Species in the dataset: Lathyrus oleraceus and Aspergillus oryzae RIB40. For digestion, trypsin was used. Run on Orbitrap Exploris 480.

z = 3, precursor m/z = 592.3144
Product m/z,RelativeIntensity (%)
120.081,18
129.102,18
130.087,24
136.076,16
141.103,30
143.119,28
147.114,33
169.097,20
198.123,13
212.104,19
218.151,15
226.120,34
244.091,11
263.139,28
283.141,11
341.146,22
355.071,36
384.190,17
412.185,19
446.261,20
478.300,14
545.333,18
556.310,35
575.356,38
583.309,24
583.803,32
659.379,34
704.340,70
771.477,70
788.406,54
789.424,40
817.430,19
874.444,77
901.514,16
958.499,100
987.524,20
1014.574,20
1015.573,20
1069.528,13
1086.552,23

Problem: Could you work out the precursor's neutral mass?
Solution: 1773.921 Da, found by subtracting 1.00728 from the m/z and multiplying the difference by 3.

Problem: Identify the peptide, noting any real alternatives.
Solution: RPYTEGLGLENVGIEK
Confidence: 99%

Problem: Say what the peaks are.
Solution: 129.102 y1-H2O; 130.087 y1-NH3; 136.076 immonium Y; 147.114 y1; 446.261 y4; 545.333 y5; 556.310 y11-NH3^2+; 659.379 y6; 704.340 b6; 788.406 y7; 817.430 b7; 874.444 b8; 901.514 y8; 987.524 b9
Likely also present: APNEPVPFIAK (2+, m/z 591.83): 169.097 b2; 218.151 y2; 283.141 b3; 412.185 b4; 575.356 y5; 771.477 y7; 1014.574 y9